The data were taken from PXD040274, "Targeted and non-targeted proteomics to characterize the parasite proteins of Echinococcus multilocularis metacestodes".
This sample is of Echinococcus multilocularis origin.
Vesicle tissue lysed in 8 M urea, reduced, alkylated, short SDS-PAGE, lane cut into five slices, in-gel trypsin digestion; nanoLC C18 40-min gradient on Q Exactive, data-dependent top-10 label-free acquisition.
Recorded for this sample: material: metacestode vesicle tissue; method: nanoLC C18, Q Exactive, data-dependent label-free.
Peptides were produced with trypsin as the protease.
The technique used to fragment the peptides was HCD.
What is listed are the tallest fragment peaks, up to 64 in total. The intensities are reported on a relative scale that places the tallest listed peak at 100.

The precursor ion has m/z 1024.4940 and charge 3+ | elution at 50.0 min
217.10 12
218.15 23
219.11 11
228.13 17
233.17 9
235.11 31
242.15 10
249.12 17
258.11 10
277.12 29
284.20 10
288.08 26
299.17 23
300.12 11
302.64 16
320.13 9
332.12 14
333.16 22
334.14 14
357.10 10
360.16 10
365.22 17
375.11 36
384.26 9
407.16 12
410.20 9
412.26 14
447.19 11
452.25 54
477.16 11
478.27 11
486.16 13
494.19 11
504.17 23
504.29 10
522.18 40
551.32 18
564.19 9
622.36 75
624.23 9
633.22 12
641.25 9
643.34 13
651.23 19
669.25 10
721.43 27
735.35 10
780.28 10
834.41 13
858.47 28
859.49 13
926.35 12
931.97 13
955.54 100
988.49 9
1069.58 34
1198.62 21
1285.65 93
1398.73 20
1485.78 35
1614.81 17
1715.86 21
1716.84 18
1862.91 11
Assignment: FSDGDFEGAVALFTESISENPHVAVSFAK (very high)
Chemical formula: C139H203N33O46 | Theoretical neutral mass: 3070.4560 Da | Intensity explained: 76% | Bonds covered: 20 of 28
Interpreted peaks:
y2: 218.15
y3: 365.22
y4: 452.25
y5: 551.32
y6: 622.36
y7: 721.43
y9: 955.54
y9(2+): 478.27
y10: 1069.58
y11: 1198.62
y12: 1285.65
y13: 1398.73
y14: 1485.78
y15: 1614.81
y16: 1715.86
y17(2+): 931.97
b2: 235.11
b4: 407.16
b5: 522.18
b6: 669.25
b9: 926.35
b2-H2O: 217.10
b3-H2O: 332.12
b5-H2O: 504.17
b7-H2O: 780.28
a5: 494.19
a6: 641.25
int FA: 219.11
int GAV: 228.13
int AVA: 242.15
int FT: 249.12
int EGA: 258.11
int FE: 277.12
int VAL: 284.20
int DGD: 288.08
int GAVA: 299.17
int GDF: 320.13
int FEG: 334.14
int SDGD: 375.11
int PHVAV: 504.29